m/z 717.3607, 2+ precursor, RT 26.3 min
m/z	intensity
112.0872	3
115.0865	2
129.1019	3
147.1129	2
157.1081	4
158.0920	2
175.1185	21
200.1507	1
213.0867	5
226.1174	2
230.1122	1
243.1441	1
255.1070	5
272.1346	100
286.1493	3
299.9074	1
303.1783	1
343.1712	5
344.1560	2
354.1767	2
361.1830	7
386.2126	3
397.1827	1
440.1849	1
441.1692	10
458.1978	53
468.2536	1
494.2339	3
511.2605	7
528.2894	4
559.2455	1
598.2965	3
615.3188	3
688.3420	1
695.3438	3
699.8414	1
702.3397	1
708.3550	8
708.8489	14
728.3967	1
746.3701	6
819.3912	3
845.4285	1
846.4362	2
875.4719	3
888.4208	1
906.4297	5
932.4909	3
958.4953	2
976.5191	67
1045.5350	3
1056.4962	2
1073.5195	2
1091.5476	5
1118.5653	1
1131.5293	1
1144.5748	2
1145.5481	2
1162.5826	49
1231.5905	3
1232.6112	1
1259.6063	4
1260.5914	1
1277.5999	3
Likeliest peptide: RN[Deamidated]AN[Deamidated]TFISPQQR - 0.99
Modifications: deamidation on N2 and deamidation on N4 | Theoretical neutral mass: 1432.7059 Da | Precursor mass error: +0.7 ppm | Explained intensity: 86% | Bonds covered: 10 of 11 | Observed mass: 1432.707 Da
Fragment annotation: 272.13 b2; 976.52 y8; 458.20 b4; 1162.58 y10; 175.12 y1; 708.85 precursor-NH3(2+); 441.17 b4-NH3; 708.36 precursor-H2O(2+); 511.26 y4-NH3; 906.43 b8; 1091.55 y9; 255.11 b2-NH3; 343.17 b3; 528.29 y4; 157.11 y1-H2O; 1259.61 b11; 112.09 imm R-NH3; 598.30 y5-NH3; 1277.60 y11; 615.32 y5; 875.47 y7; 819.39 b7; 286.15 y2-NH3; 158.09 y1-NH3; 1144.57 y10-H2O; 1145.55 y10-NH3; 226.12 int(PQ); 354.18 int(PQQ); 888.42 b8-H2O; 728.40 y6; 1260.59 y11-NH3; 440.18 b4-H2O; 559.25 b5; 303.18 y2

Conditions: Sample conditions: organism: Homo sapiens; material: dental calculus; extract: EDTA demineralization, FASP tryptic digest. Proteins were cut into peptides with trypsin. MS used: Q Exactive HF.